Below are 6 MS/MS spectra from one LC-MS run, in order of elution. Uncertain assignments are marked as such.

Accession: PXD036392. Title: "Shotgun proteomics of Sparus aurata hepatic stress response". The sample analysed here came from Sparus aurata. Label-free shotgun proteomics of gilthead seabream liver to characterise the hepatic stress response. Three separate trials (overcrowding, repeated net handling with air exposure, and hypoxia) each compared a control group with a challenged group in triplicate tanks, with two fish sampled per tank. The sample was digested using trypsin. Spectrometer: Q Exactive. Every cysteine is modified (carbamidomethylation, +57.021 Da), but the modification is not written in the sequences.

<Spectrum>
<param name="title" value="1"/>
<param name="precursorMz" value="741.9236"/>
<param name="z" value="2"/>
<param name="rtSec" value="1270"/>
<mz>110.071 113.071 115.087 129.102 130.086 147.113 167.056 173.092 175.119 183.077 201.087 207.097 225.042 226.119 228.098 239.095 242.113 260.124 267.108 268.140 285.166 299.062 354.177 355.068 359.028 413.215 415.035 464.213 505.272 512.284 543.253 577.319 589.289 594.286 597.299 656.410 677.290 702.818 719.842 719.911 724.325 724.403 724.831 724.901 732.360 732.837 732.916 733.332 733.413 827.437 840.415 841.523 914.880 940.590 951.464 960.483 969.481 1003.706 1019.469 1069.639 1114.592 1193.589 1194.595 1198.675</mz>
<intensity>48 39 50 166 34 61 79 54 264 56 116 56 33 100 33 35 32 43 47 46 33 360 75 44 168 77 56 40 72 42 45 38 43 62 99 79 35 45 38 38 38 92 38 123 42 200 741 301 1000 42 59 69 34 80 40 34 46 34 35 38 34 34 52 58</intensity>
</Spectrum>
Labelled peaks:
m/z 175.119: y1
m/z 656.410: y6
m/z 841.523: y8
m/z 940.590: y9
m/z 1069.639: y10
m/z 1198.675: y11
m/z 285.166: b2
m/z 543.253: b4
m/z 827.437: b7
m/z 268.140: b2-NH3
m/z 732.916: precursor-H2O²⁺
m/z 733.413: precursor-NH3²⁺
m/z 173.092: int. TA
Ranking:
* QREEVGKPTAVIR	very high

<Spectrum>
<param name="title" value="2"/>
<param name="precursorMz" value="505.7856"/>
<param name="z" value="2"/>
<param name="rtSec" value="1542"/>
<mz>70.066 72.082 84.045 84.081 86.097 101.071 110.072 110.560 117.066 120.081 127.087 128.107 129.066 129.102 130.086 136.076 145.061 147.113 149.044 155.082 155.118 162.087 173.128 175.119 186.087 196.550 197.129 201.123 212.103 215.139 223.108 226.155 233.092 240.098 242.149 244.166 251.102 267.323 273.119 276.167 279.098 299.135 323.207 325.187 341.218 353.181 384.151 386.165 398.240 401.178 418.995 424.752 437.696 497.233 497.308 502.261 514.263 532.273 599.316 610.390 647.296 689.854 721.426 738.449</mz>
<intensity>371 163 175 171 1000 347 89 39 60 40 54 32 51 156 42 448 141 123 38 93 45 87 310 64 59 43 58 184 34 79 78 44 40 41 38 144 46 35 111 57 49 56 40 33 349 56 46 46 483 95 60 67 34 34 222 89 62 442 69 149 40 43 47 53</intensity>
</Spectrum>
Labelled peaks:
m/z 147.113: y1
m/z 244.166: y2
m/z 341.218: y3
m/z 398.240: y4
m/z 497.308: y5
m/z 610.390: y6
m/z 738.449: y7
m/z 145.061: b2
m/z 273.119: b3
m/z 401.178: b4
m/z 514.263: b5
m/z 129.102: y1-H2O
m/z 130.086: y1-NH3
m/z 226.155: y2-H2O
m/z 323.207: y3-H2O
m/z 721.426: y7-NH3
m/z 384.151: b4-NH3
m/z 497.233: b5-NH3
m/z 117.066: a2
m/z 127.087: int. GP-CO
m/z 155.082: int. GP
m/z 186.087: int. GQ
m/z 242.149: int. QI
m/z 70.066: Imm-P
m/z 72.082: Imm-V
m/z 84.045: Imm-Q-NH3
m/z 84.081: Imm-K-NH3
m/z 86.097: Imm-L/I
m/z 101.071: Imm-Q
Ranking:
* SGQQIVGPPK	very high

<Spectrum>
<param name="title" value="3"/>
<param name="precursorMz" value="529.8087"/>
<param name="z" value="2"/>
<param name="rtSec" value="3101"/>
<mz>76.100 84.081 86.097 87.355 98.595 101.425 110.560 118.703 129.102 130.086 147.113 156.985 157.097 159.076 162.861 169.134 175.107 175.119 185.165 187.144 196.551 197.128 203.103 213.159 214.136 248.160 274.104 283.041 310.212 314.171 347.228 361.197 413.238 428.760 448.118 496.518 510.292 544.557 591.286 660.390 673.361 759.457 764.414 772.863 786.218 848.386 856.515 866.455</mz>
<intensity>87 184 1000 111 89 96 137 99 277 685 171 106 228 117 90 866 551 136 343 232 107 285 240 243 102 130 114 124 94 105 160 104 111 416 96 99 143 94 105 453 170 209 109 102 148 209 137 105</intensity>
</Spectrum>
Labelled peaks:
m/z 147.113: y1
m/z 248.160: y2
m/z 347.228: y3
m/z 660.390: y6
m/z 759.457: y7
m/z 856.515: y8
m/z 428.760: y8²⁺
m/z 203.103: b2
m/z 129.102: y1-H2O
m/z 130.086: y1-NH3
m/z 175.107: a2
m/z 169.134: int. PV-CO
m/z 185.165: int. VL-CO
m/z 197.128: int. PV
m/z 213.159: int. VL
m/z 310.212: int. PVL
m/z 314.171: int. LEA
m/z 413.238: int. VLEA
m/z 510.292: int. PVLEA
m/z 84.081: Imm-K-NH3
m/z 86.097: Imm-L/I
Ranking:
* TTPVLEAVTK	very high

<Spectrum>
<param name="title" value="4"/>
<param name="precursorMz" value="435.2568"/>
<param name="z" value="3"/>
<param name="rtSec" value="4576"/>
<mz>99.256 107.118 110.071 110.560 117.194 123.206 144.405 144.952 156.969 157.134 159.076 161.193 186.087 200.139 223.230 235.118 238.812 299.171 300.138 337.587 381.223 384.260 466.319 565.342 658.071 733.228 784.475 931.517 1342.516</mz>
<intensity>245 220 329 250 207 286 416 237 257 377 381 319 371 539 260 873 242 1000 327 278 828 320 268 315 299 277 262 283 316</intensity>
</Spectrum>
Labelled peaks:
m/z 381.223: y3
m/z 565.342: y5
m/z 299.171: b3
m/z 157.134: a2
m/z 300.138: int. PMA
m/z 110.071: Imm-H
Ranking:
* LANIVPMALPHK	moderate
* LANIVPMAIPHK	very low

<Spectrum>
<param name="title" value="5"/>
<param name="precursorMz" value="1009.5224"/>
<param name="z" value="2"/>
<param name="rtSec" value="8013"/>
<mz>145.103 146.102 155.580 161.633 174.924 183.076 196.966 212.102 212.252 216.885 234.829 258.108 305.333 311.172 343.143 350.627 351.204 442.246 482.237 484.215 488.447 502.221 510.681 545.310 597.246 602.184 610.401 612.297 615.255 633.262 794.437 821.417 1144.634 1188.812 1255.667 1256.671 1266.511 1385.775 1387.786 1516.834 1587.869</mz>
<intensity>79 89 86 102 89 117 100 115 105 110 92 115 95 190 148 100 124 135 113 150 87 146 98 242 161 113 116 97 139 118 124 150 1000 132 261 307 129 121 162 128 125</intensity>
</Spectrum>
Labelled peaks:
m/z 351.204: y3
m/z 821.417: y7
m/z 1144.634: y10
m/z 1385.775: y12
m/z 1516.834: y13
m/z 1587.869: y14
m/z 794.437: y14²⁺
m/z 502.221: b7
m/z 633.262: b8
m/z 1255.667: y11-NH3
m/z 484.215: b7-H2O
m/z 615.255: b8-H2O
m/z 1256.671: y11-NH3 13C
Ranking:
* AGGSASAMLQPLLDNQIGFK	high

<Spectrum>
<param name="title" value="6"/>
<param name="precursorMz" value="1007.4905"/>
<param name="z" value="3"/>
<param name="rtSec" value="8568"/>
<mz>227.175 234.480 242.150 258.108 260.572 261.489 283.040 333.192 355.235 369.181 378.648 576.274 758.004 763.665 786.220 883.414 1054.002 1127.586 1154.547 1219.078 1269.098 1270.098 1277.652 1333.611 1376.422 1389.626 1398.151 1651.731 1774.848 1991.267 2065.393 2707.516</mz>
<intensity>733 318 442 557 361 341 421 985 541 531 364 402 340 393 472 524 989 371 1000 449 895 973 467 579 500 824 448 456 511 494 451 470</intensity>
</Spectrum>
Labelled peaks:
m/z 333.192: y2
m/z 576.274: y4
m/z 1651.731: y12
m/z 1054.002: y16²⁺
m/z 1269.098: y20²⁺
m/z 1333.611: y21²⁺
m/z 227.175: b2
m/z 355.235: b3
Ranking:
* LLQETEAELQTLQQRFEEEENEWK	high